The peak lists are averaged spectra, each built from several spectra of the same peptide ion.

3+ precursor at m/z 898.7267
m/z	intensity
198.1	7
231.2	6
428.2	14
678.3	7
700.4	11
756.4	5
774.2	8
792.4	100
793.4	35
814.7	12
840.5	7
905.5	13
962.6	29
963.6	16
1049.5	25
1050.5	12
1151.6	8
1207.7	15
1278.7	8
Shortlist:
  QSNDM[Oxidation]DTIKHDDAGTSGIGGSNTGGSR (90%)
PTMs: oxidation on M5 | Chemical formula: C103H168N36O47S | Calculated monoisotopic mass: 2693.1583 Da | Backbone bonds with an ion: 6 of 26
Marked peaks:
| m/z | ion |
|---|---|
| 198.1 | b(2)-H2O |
| 428.2 | b(4)-NH3 |
| 678.3 | y(7) |
| 792.4 | y(9) |
| 793.4 | y(9) M+1 |
| 814.7 | b(15)-H2O^2 or y(18)-H2O^2 |
| 905.5 | y(10) |
| 962.6 | y(11) |
| 963.6 | y(11) M+1 |
| 1049.5 | y(12) or b(9) |
| 1207.7 | y(14) |
| 1278.7 | y(15) |

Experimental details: Material from Zea mays was analysed. Method used for fragmentation: HCD. MS2 resolution: low (0.5 m/z tolerance).